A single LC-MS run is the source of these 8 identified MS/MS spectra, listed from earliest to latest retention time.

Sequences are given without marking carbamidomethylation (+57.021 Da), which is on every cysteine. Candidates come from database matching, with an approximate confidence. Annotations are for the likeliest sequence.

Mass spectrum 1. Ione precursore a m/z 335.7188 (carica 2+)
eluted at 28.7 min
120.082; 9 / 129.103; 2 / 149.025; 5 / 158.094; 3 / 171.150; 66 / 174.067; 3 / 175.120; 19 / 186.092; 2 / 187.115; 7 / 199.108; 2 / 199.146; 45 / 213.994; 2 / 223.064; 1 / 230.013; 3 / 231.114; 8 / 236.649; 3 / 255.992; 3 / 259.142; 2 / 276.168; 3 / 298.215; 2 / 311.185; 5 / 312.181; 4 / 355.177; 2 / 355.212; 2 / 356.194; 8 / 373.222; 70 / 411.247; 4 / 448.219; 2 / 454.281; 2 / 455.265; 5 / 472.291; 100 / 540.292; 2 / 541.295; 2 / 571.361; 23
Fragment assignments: 175.120: y1 +R, 276.168: y2 +T, 373.222: y3 +P, 472.291: y4 +V, 236.649: y4^2, 571.361: y5 +V, 199.146: b2 +VV, 298.215: b3 +V, 158.094: y1-NH3, 259.142: y2-NH3, 355.212: y3-H2O, 356.194: y3-NH3, 454.281: y4-H2O, 455.265: y4-NH3, 171.150: a2, 199.108: internal-PT
Candidate sequences:
1) VVVPTR (0.99)
Precursor mass error: +8.5 ppm | Bond coverage: 5 of 5

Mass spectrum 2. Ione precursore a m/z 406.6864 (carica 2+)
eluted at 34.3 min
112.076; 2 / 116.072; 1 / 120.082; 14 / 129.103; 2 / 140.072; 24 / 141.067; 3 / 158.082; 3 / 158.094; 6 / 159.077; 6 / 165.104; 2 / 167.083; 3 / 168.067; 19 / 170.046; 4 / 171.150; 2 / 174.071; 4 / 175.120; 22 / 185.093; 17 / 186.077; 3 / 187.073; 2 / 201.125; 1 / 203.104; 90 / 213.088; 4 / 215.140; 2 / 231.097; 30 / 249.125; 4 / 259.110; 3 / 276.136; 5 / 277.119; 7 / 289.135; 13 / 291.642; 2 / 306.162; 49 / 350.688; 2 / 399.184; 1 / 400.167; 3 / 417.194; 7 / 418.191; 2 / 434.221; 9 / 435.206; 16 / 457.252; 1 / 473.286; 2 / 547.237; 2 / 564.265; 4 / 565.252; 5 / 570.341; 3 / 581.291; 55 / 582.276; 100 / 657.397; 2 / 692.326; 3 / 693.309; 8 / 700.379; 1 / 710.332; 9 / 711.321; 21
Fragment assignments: 175.120: y1 +R, 306.162: y2 +M, 435.206: y3 +Q(deam), 582.276: y4 +F, 291.642: y4^2, 711.321: y5 +E, 231.097: b2 +TE, 158.094: y1-NH3, 289.135: y2-NH3, 417.194: y3-H2O, 564.265: y4-H2O, 565.252: y4-NH3, 693.309: y5-H2O, 213.088: b2-H2O, 203.104: a2, 249.125: internal-EF-CO, 259.110: internal-EF-H2O, 277.119: internal-EF, 120.082: F immonium
Candidate sequences:
1) TEFQ(deam)MR (0.99)
Precursor mass error: +5.9 ppm | Bond coverage: 5 of 5

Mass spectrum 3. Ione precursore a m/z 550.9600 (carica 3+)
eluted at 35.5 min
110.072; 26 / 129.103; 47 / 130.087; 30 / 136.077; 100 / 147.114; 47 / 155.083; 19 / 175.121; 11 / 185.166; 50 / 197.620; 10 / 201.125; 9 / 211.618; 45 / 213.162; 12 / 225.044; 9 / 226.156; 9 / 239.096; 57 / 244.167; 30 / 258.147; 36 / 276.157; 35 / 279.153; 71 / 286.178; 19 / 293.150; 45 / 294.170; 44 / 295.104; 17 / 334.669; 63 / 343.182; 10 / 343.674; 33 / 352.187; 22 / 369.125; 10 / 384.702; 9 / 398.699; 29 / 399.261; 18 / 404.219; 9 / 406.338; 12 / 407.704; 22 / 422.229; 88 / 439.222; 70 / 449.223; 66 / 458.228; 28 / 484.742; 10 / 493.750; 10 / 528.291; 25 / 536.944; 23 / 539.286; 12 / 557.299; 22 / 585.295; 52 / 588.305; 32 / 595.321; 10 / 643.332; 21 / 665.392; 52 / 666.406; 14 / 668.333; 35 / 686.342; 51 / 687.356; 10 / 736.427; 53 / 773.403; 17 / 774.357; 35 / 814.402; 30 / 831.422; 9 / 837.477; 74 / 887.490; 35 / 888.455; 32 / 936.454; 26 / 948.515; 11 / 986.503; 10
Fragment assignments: 147.114: y1 +K, 276.157: y2 +E, 439.222: y3 +Y, 665.392: y5 +IL, 736.427: y6 +A, 837.477: y7 +T, 294.170: b2 +RH, 422.229: b3 +Q, 211.618: b3^2, 585.295: b4 +Y, 293.150: b4^2, 686.342: b5 +T, 343.674: b5^2, 814.402: b6 +Q, 407.704: b6^2, 458.228: b7^2 +T, 493.750: b8^2 +A, 129.103: y1-H2O, 130.087: y1-NH3, 258.147: y2-H2O, 948.515: y8-NH3, 404.219: b3-H2O, 668.333: b5-H2O, 334.669: b5-H2O^2, 398.699: b6-H2O^2, 449.223: b7-H2O^2, 484.742: b8-H2O^2, 557.299: a4, 286.178: internal-TAI, 399.261: internal-TAIL, 110.072: H immonium, 136.077: Y immonium
Candidate sequences:
1) RHQYTQTAILYEK (0.99)
Precursor mass error: +3.4 ppm | Bond coverage: 10 of 12

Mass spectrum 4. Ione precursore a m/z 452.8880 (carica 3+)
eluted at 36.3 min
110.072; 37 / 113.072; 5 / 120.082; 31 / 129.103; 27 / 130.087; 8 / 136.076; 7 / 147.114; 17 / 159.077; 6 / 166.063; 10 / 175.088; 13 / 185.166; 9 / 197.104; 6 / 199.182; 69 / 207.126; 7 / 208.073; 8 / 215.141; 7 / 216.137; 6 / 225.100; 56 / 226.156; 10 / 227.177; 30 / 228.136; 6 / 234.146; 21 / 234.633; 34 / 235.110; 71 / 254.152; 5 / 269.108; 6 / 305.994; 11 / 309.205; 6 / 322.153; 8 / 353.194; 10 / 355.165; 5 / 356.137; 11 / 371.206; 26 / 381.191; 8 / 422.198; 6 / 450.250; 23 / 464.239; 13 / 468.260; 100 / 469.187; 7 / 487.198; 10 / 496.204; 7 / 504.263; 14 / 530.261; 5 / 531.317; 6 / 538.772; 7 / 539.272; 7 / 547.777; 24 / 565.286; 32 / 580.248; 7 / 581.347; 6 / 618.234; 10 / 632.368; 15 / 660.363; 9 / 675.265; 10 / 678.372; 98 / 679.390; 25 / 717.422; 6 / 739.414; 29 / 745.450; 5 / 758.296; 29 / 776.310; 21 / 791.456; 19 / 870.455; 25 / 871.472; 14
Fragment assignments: 147.114: y1 +K, 234.146: y2 +S, 371.206: y3 +H, 468.260: y4 +P, 234.633: y4^2, 581.347: y5 +L, 739.414: y7 +GT, 870.455: y8 +M, 504.263: y9^2 +H, 547.777: y10^2 +S, 487.198: b4, 618.234: b5 +M, 675.265: b6 +G, 776.310: b7 +T, 129.103: y1-H2O, 130.087: y1-NH3, 216.137: y2-H2O, 353.194: y3-H2O, 450.250: y4-H2O, 538.772: y10-H2O^2, 469.187: b4-H2O, 758.296: b7-H2O, 235.110: a2, 159.077: internal-GT, 197.104: internal-SH-CO, 215.141: internal-TL, 225.100: internal-SH, 269.108: internal-HM, 322.153: internal-PHS, 110.072: H immonium, 120.082: F immonium, 539.272: y10-H2O^2+i
Candidate sequences:
1) DFSHMGTLPHSK (0.99)
Precursor mass error: +9.5 ppm | Bond coverage: 10 of 11

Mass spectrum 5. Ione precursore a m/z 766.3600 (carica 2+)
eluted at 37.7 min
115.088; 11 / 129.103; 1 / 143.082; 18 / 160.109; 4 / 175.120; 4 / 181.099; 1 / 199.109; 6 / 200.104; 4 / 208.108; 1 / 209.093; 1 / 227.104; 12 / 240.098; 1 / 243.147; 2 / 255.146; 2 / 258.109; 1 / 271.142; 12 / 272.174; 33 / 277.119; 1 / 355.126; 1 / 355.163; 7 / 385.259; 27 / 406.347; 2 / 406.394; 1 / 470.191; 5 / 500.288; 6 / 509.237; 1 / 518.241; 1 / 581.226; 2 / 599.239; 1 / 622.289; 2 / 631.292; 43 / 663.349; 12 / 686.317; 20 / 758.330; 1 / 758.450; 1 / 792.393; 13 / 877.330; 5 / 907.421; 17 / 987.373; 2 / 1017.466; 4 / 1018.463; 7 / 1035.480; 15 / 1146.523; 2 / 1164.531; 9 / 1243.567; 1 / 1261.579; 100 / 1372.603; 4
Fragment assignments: 175.120: y1 +R, 272.174: y2 +P, 385.259: y3 +I, 500.288: y4 +D, 663.349: y5 +Y, 792.393: y6 +E, 907.421: y7 +D, 1035.480: y8 +Q, 518.241: y8^2, 1164.531: y9 +E, 1261.579: y10 +P, 631.292: y10^2, 143.082: b2 +AA, 271.142: b3 +Q, 255.146: y2-NH3, 1017.466: y8-H2O, 1018.463: y8-NH3, 509.237: y8-H2O^2, 1146.523: y9-H2O, 1243.567: y10-H2O, 622.289: y10-H2O^2, 1372.603: y11-NH3, 686.317: y11-H2O^2, 115.088: a2, 243.147: a3, 199.109: internal-PE-CO, 200.104: internal-AQ, 209.093: internal-PE-H2O, 227.104: internal-PE, 240.098: internal-EQ-H2O, 258.109: internal-EQ, 355.163: internal-QPE, 470.191: internal-PEQD, 599.239: internal-PEQDE
Candidate sequences:
1) AAQPEQDEYDIPR (0.99)
Precursor mass error: +6.8 ppm | Bond coverage: 11 of 12

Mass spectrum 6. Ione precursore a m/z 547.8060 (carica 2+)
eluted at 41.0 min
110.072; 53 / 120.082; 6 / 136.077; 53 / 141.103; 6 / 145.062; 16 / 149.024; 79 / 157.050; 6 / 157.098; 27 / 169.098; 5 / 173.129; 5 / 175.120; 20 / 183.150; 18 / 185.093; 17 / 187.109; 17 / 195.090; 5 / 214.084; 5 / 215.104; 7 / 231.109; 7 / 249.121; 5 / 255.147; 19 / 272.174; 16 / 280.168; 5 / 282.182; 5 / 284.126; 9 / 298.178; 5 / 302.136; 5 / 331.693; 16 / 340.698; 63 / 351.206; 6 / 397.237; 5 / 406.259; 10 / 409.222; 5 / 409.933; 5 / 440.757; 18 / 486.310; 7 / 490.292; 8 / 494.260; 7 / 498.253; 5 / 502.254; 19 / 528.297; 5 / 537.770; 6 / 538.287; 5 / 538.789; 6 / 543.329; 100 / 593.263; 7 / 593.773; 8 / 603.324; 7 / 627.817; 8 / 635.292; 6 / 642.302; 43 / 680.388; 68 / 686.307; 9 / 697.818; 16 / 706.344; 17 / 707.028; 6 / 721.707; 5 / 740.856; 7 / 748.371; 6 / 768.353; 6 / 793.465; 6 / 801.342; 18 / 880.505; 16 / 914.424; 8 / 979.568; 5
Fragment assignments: 175.120: y1 +R, 272.174: y2 +P, 486.310: y4 +TL, 543.329: y5 +G, 680.388: y6 +H, 340.698: y6^2, 793.465: y7 +I, 397.237: y7^2, 880.505: y8 +S, 440.757: y8^2, 979.568: y9 +V, 490.292: y9^2, 215.104: b2 +DV, 302.136: b3 +S, 255.147: y2-NH3, 331.693: y6-H2O^2, 284.126: b3-H2O, 187.109: a2, 195.090: internal-HG, 409.222: internal-IHGT, 110.072: H immonium
Candidate sequences:
1) DVSIHGTLPR (0.99)
Precursor mass error: +8.6 ppm | Bond coverage: 8 of 9

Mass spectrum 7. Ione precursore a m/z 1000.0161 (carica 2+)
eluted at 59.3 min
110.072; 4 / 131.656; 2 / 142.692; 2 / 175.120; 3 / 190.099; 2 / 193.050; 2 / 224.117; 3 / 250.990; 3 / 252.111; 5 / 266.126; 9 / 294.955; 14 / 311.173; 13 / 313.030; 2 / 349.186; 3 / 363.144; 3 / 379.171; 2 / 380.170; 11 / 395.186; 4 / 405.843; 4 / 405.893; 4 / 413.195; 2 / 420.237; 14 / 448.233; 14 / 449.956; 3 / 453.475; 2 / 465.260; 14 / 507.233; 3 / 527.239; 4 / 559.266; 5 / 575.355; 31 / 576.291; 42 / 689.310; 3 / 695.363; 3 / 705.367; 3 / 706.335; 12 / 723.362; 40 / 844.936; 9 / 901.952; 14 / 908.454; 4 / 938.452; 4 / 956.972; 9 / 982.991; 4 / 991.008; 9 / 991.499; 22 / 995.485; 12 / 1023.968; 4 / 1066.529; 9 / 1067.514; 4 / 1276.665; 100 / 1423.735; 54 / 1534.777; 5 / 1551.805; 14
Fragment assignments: 175.120: y1 +R, 349.186: y3 +SS, 575.355: y5 +LL, 908.454: y8 +SMD, 995.485: y9 +S, 1066.529: y10 +A, 1276.665: y12 +PL, 1423.735: y13 +F, 1551.805: y14 +Q, 844.936: y15^2 +H, 901.952: y16^2 +N, 311.173: b3 +PVN, 448.233: b4 +H, 576.291: b5 +Q, 723.362: b6 +F, 1534.777: y14-NH3, 559.266: b5-NH3, 706.335: b6-NH3, 420.237: a4, 695.363: a6, 991.008: prec-H2O^2, 991.499: prec-NH3^2, 224.117: internal-NH-CO, 252.111: internal-NH, 266.126: internal-HQ, 380.170: internal-NHQ, 413.195: internal-HQF, 527.239: internal-NHQF, 110.072: H immonium
Candidate sequences:
1) PVNHQFPLASSMDLLSSR (0.99)
Precursor mass error: +9.2 ppm | Bond coverage: 11 of 17

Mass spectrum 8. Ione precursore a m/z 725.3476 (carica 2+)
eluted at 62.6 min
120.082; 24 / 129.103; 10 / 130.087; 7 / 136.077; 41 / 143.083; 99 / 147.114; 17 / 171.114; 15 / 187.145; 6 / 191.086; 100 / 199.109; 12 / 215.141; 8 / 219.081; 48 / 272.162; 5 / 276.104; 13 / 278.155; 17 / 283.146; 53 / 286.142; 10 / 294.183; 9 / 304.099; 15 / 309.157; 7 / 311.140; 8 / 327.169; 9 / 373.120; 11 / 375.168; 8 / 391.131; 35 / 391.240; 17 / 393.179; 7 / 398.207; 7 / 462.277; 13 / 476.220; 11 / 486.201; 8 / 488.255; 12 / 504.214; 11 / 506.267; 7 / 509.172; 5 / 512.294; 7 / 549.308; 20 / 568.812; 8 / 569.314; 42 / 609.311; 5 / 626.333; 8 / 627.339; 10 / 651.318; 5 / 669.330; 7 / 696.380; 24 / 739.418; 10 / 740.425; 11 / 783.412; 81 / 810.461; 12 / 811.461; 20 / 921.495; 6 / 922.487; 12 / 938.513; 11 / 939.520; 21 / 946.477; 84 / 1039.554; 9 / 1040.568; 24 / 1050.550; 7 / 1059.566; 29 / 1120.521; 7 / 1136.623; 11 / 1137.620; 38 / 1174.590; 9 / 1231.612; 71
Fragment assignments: 147.114: y1 +K, 278.155: y2 +M, 391.240: y3 +L, 462.277: y4 +A, 549.308: y5 +S, 696.380: y6 +F, 783.412: y7 +S, 946.477: y8 +Y, 1059.566: y9 +L, 1174.590: y10 +D, 1231.612: y11 +G, 219.081: b2 +SM, 276.104: b3 +G, 391.131: b4 +D, 504.214: b5 +L, 129.103: y1-H2O, 130.087: y1-NH3, 373.120: b4-H2O, 486.201: b5-H2O, 191.086: a2, 476.220: a5, 272.162: internal-SAL, 286.142: internal-GDL, 304.099: internal-MGD, 393.179: internal-SFSA, 120.082: F immonium, 136.077: Y immonium
Candidate sequences:
1) SMGDLYSFSALMK (0.99)
Precursor mass error: +8.7 ppm | Bond coverage: 11 of 12

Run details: The sample was obtained from Homo sapiens. The fragments were produced by HCD.